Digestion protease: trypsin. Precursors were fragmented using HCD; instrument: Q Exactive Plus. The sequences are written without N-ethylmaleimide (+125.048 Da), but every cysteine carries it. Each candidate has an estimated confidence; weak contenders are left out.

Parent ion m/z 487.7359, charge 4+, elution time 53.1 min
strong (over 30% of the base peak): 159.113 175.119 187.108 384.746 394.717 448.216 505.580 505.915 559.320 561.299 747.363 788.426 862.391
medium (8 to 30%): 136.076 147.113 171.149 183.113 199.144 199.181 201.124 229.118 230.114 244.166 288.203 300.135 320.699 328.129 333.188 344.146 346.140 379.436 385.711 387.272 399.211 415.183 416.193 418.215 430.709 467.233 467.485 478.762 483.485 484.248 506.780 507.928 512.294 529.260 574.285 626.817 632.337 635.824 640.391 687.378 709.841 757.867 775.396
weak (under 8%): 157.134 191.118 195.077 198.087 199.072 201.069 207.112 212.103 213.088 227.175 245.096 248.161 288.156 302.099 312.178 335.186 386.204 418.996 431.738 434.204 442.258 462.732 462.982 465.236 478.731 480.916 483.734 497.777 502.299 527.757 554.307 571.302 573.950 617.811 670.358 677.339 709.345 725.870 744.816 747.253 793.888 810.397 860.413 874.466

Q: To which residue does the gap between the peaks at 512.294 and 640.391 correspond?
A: The gap is 128.097, which matches lysine (K), residue mass 128.095.

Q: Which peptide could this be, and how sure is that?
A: {"QSFAPM[Oxidation]EEEDKKLSHR": "confident, 99%"}

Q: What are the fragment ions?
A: {"y1": 175.119, "y2": 312.178, "y3": 399.211, "y4": 512.294, "y5": 640.391, "y5^2": 320.699, "y6^2": 384.746, "y7^2": 442.258, "y8^2": 506.780, "y9^2": 571.302, "y10^2": 635.824, "y11^2": 709.345, "y12^2": 757.867, "y12^3": 505.580, "y13^3": 529.260, "b4": 434.204, "y8-18^2": 497.777, "y10-18^2": 626.817, "y11-64^2": 677.339, "y12-64^2": 725.870, "b2-18": 198.087, "b2-17": 199.072, "b3-17": 346.140, "b4-18": 416.193, "prec-17^4": 483.485, "internal PM[Oxidation]EEED": 747.253, "prec-17^4+i": 483.734, "y12^3+i": 505.915, "y11^2+i": 709.841}
Probably co-isolated: SVTQGDVIR/2 at m/z 487.77, with b2 187.108, b3 288.156, y2 288.203, y3 387.272, y4 502.299, y5 559.320, y6 687.378, y7 788.426